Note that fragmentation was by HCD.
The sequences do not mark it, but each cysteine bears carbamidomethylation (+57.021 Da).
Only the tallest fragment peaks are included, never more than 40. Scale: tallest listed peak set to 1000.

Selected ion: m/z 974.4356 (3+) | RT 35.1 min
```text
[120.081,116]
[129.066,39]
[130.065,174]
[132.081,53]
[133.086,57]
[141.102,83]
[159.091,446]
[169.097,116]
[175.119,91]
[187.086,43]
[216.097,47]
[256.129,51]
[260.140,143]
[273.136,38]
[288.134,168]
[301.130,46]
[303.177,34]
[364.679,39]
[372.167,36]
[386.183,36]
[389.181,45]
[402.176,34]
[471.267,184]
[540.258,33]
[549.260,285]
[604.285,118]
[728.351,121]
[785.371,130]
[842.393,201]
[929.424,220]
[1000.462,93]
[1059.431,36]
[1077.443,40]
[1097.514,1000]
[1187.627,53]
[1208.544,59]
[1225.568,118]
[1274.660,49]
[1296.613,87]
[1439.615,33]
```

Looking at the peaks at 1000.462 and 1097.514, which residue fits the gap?
Subtraction gives 97.052, which matches the residue mass of proline (P) (97.053).

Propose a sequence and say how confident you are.
TWTTGDQDTAFTNWAQPASGGPCPAQR 0.99

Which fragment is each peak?
imm F at 120.081; internal PA-CO at 141.102; imm W at 159.091; internal PA at 169.097; y1 at 175.119; internal TN at 216.097; internal PAS at 256.129; a2 at 260.140; internal NW-CO at 273.136; b2 at 288.134; internal NW at 301.130; y2 at 303.177; y6^2 at 364.679; internal NWA at 372.167; internal WAQ at 386.183; b3 at 389.181; internal TNW at 402.176; y4 at 471.267; y11-H2O^2 at 540.258; y11^2 at 549.260; y12-H2O^2 at 604.285; y6 at 728.351; y7 at 785.371; y8 at 842.393; y9 at 929.424; y10 at 1000.462; b10-H2O at 1059.431; b10 at 1077.443; y11 at 1097.514; y12-NH3 at 1208.544; y12 at 1225.568; y13 at 1296.613; b13 at 1439.615

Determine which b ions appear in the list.
b2, b3, b10 and b13.

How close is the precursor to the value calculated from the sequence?
The error is +0.5 ppm, given a calculated m/z of 974.4351.